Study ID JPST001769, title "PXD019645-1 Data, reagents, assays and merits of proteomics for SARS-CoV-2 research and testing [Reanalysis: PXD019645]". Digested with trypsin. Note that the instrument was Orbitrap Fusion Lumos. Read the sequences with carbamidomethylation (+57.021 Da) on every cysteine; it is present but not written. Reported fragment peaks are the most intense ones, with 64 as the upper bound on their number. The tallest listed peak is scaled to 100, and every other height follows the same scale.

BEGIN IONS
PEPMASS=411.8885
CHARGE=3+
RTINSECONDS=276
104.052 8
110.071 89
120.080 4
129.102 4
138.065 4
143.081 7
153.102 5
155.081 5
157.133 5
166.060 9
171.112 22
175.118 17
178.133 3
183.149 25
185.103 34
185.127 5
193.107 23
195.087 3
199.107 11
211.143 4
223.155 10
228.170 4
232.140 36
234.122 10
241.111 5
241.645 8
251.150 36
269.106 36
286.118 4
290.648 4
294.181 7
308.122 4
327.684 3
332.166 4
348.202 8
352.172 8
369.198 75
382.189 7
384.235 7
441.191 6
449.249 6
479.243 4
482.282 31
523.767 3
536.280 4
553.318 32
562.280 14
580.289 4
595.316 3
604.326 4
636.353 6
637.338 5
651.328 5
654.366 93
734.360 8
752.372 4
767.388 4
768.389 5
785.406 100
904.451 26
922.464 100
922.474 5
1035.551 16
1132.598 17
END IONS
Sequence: TPLHMTALHGR (0.99)
Formula: C53H88N18O14S; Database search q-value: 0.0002; Measured neutral mass: 1232.644 Da
Labelled peaks: y(1) = 175.118 | y(2) = 232.140 | y(3) = 369.198 | y(3)++ = 185.103 | y(4) = 482.282 | y(4)++ = 241.645 | y(5) = 553.318 | y(6) = 654.366 | y(6)++ = 327.684 | y(7) = 785.406 | y(8) = 922.464 | y(9) = 1035.551 | y(10) = 1132.598 | b(2) = 199.107 | b(4) = 449.249 | b(5) = 580.289 | b(5)++ = 290.648 | b(7) = 752.372 | y(3)-NH3 = 352.172 | y(6)-H2O = 636.353 | y(6)-NH3 = 637.338 | y(7)-H2O = 767.388 | y(8)-H2O = 904.451 | b(3)-H2O = 294.181 | b(5)-H2O = 562.280 | b(6)-H2O++ = 332.166 | b(7)-H2O = 734.360 | a(2) = 171.112 | internal AL-CO = 157.133 | internal PL-CO = 183.149 | internal AL = 185.127 | internal HG = 195.087 | internal PL = 211.143 | internal LH-CO = 223.155 | internal HM-CO = 241.111 | internal LH = 251.150 | internal HM = 269.106 | internal PLH = 348.202 | internal LHM = 382.189 | internal HMTA = 441.191 | internal PLHM = 479.243 | internal PLHMTA = 651.328 | imm M = 104.052 | imm H = 110.071